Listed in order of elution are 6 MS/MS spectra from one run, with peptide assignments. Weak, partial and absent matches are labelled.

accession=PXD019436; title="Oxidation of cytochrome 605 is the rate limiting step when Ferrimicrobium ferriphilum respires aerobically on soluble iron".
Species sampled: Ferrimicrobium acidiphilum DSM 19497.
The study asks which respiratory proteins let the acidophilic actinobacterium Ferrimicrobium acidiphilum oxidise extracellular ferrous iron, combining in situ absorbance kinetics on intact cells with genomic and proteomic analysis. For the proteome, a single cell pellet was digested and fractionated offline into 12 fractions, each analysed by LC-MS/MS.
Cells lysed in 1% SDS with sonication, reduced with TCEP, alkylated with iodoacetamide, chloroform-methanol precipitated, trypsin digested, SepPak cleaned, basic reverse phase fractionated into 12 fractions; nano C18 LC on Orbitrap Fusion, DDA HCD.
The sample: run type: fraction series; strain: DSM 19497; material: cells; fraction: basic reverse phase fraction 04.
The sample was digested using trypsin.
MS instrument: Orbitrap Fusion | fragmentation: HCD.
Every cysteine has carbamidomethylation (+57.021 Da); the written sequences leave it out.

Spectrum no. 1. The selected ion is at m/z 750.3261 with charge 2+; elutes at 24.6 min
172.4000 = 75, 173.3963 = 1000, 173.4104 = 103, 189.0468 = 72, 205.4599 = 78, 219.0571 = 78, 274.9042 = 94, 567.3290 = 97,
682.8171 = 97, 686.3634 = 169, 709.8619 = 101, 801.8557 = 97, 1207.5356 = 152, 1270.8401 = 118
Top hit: YEGEGYDPSFAHK
Confidence: 0.60
Not ruled out: anything else 0.40
Precursor neutral mass: 1498.638 Da
Identified fragments: 686.3634 y(6), 1207.5356 y(11)

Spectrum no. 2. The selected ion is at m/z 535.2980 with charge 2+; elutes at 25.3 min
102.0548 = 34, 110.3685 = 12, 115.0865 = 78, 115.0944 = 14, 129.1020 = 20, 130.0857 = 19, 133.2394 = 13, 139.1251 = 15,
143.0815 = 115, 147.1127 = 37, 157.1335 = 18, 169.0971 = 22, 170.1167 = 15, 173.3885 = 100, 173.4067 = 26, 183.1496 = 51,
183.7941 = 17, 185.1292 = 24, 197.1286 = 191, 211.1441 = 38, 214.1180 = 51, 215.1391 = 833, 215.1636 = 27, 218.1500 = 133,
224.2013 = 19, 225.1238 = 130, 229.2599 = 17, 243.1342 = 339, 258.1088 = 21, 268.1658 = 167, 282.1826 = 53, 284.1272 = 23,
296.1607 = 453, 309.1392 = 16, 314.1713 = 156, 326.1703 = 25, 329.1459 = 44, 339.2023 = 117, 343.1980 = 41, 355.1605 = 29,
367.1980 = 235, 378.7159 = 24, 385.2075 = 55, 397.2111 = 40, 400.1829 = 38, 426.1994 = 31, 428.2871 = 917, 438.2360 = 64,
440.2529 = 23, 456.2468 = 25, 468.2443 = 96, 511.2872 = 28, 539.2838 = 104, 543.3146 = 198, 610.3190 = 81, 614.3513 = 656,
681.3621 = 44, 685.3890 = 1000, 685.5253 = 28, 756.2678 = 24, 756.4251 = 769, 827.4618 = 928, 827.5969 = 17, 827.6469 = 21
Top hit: ELAAAADPIAK
Confidence: 0.99
PTMs: none; Protein match: Putative propionyl-CoA carboxylase beta chain 5 (accD52, A0A0D8FUH9); Precursor neutral mass: 1068.581 Da
Identified fragments: 102.0548 a(1), 115.0865 internal AA-CO, 129.1020 y(1)-H2O, 130.0857 y(1)-NH3, 143.0815 internal AA, 147.1127 y(1), 157.1335 internal LA-CO, 183.1496 internal PI-CO, 185.1292 internal LA, 211.1441 internal PI, 214.1180 internal AAA, 215.1391 a(2), 218.1500 y(2), 225.1238 b(2)-H2O, 243.1342 b(2), 258.1088 internal AAD, 282.1826 internal PIA, 296.1607 b(3)-H2O, 314.1713 b(3), 326.1703 internal DPI, 329.1459 internal AAAD, 343.1980 y(7)(2+), 355.1605 internal AADP, 367.1980 b(4)-H2O, 378.7159 y(8)(2+), 385.2075 b(4), 397.2111 internal ADPI, 428.2871 y(4), 438.2360 b(5)-H2O, 456.2468 b(5), 543.3146 y(5), 614.3513 y(6), 685.3890 y(7), 756.4251 y(8), 827.4618 y(9)

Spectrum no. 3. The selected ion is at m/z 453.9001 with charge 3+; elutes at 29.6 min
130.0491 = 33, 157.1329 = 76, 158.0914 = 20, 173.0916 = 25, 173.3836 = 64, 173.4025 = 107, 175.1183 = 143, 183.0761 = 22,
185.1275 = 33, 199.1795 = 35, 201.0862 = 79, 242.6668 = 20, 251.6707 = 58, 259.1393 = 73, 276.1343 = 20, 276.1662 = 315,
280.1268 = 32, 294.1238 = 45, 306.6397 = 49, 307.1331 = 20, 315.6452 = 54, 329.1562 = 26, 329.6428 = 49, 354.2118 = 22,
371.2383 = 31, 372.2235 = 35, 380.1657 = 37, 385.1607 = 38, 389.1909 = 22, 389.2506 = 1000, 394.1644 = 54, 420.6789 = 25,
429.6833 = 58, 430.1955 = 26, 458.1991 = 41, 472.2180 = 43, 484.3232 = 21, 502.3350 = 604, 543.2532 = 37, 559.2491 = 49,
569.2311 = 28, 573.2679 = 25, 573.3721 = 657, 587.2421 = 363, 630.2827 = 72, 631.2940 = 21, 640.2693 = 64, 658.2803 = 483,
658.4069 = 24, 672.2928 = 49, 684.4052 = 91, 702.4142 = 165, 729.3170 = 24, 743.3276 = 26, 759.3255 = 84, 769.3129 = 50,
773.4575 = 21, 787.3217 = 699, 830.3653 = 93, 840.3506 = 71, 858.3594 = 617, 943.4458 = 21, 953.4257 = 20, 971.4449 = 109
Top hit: DGREEAEALLTR
Confidence: 0.99
PTMs: none; Protein match: Benzoyl-CoA oxygenase component B (boxB, A0A0D8FYF5); Precursor neutral mass: 1358.678 Da
Identified fragments: 157.1329 internal AL-CO, 158.0914 y(1)-NH3, 173.0916 internal EA-CO, 175.1183 y(1), 183.0761 internal EA-H2O, 185.1275 internal AL, 201.0862 internal EA, 242.6668 y(4)-H2O(2+), 251.6707 y(4)(2+), 259.1393 y(2)-NH3, 276.1662 y(2), 294.1238 b(5)(2+), 329.1562 b(3), 329.6428 b(6)(2+), 371.2383 y(3)-H2O, 372.2235 y(3)-NH3, 385.1607 b(7)-H2O(2+), 389.2506 y(3), 394.1644 b(7)(2+), 420.6789 b(8)-H2O(2+), 429.6833 b(8)(2+), 458.1991 b(4), 472.2180 internal GREE, 484.3232 y(4)-H2O, 502.3350 y(4), 559.2491 a(5), 569.2311 b(5)-H2O, 573.3721 y(5), 587.2421 b(5), 630.2827 a(6), 640.2693 b(6)-H2O, 658.2803 b(6), 684.4052 y(6)-H2O, 702.4142 y(6), 759.3255 a(7), 769.3129 b(7)-H2O, 773.4575 y(7), 787.3217 b(7), 830.3653 a(8), 840.3506 b(8)-H2O, 858.3594 b(8), 943.4458 a(9), 953.4257 b(9)-H2O, 971.4449 b(9)

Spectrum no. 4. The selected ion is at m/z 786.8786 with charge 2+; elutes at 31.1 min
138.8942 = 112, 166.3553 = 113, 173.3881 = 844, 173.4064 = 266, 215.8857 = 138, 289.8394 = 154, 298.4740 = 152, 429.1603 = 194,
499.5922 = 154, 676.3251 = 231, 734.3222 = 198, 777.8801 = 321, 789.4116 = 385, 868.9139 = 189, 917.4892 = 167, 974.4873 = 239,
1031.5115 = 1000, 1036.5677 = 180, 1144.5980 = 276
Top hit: SPDELGGQLSGDELR
Confidence: 0.90
PTMs: none; Protein match: DNA topoisomerase 1 (topA, A0A0D8FUM1); Precursor neutral mass: 1571.743 Da
Identified fragments: 429.1603 b(4), 676.3251 y(6), 777.8801 precursor-H2O(2+), 789.4116 y(7), 974.4873 y(9), 1031.5115 y(10), 1144.5980 y(11)

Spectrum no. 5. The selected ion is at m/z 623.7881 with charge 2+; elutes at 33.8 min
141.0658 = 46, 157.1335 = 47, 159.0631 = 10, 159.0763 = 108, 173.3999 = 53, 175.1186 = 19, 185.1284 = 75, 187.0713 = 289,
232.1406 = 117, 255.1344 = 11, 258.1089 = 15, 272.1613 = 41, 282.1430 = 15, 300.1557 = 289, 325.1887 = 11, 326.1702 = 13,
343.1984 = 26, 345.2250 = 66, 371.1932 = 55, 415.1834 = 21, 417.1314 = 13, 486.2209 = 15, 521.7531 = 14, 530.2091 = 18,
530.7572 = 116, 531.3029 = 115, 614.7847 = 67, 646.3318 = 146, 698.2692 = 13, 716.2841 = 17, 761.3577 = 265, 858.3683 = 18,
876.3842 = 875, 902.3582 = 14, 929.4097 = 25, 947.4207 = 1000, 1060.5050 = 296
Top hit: GELADDDWLGR
Confidence: 0.99
PTMs: none; Protein match: phosphoribosylaminoimidazolesuccinocarboxamide synthase (purC1, A0A0D8FWD6); Precursor neutral mass: 1245.562 Da
Identified fragments: 157.1335 internal LA-CO, 159.0763 a(2), 175.1186 y(1), 185.1284 internal LA, 187.0713 b(2), 232.1406 y(2), 272.1613 a(3), 282.1430 b(3)-H2O, 300.1557 b(3), 343.1984 a(4), 345.2250 y(3), 371.1932 b(4), 415.1834 internal LADD, 486.2209 b(5), 521.7531 y(9)-H2O(2+), 530.7572 y(9)(2+), 531.3029 y(4), 614.7847 precursor-H2O(2+), 646.3318 y(5), 698.2692 b(7)-H2O, 761.3577 y(6), 858.3683 y(7)-H2O, 876.3842 y(7), 902.3582 b(8), 929.4097 y(8)-H2O, 947.4207 y(8), 1060.5050 y(9)

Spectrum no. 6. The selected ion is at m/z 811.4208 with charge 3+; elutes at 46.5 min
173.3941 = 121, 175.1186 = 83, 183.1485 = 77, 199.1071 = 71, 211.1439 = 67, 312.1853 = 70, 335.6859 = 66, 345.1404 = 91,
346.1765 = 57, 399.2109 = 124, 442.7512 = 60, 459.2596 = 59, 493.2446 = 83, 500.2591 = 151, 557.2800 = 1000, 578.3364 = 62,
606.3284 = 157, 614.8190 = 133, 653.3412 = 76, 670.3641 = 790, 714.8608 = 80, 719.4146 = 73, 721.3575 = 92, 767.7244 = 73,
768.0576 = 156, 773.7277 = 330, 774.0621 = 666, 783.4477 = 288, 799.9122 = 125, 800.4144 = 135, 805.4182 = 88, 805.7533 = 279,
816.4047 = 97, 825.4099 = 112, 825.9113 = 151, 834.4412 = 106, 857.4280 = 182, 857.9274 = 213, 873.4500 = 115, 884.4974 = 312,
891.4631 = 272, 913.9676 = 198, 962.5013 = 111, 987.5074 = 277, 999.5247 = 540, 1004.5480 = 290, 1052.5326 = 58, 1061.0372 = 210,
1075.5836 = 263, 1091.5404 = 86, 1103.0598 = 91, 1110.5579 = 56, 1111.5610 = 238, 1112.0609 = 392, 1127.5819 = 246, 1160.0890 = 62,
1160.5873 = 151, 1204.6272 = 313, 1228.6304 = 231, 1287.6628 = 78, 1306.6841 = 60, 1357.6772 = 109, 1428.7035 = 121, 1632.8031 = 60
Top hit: IPTFFLDGLAETQDTLLGTSHR
Confidence: 0.99
PTMs: none; Protein match: Phosphoserine aminotransferase (serC, A0A0D8FYL1); Precursor neutral mass: 2431.241 Da
Identified fragments: 175.1186 y(1), 183.1485 a(2), 199.1071 internal PT, 211.1439 b(2), 335.6859 y(6)(2+), 345.1404 internal TQD, 346.1765 internal PTF, 399.2109 y(3), 442.7512 y(8)(2+), 459.2596 b(4), 493.2446 internal PTFF, 500.2591 y(4), 557.2800 y(5), 578.3364 a(5), 606.3284 b(5), 614.8190 y(11)(2+), 653.3412 y(6)-NH3, 670.3641 y(6), 714.8608 y(13)(2+), 719.4146 b(6), 721.3575 internal PTFFLD, 773.7277 y(21)(3+), 774.0621 y(21)(3+) isotope, 783.4477 y(7), 799.9122 y(15)(2+), 800.4144 y(15)(2+) isotope, 805.4182 precursor-H2O(3+), 805.7533 precursor-NH3(3+), 834.4412 b(7), 857.4280 y(16)(2+), 857.9274 y(16)(2+) isotope, 873.4500 b(8)-H2O, 884.4974 y(8), 891.4631 b(8), 913.9676 y(17)(2+), 987.5074 y(18)(2+), 999.5247 y(9), 1004.5480 b(9), 1052.5326 y(19)-NH3(2+), 1061.0372 y(19)(2+), 1075.5836 b(10), 1110.5579 y(10)-NH3, 1111.5610 y(20)(2+), 1112.0609 y(20)(2+) isotope, 1127.5819 y(10), 1160.0890 y(21)(2+), 1160.5873 y(21)(2+) isotope, 1204.6272 b(11), 1228.6304 y(11), 1287.6628 b(12)-H2O, 1357.6772 y(12), 1428.7035 y(13)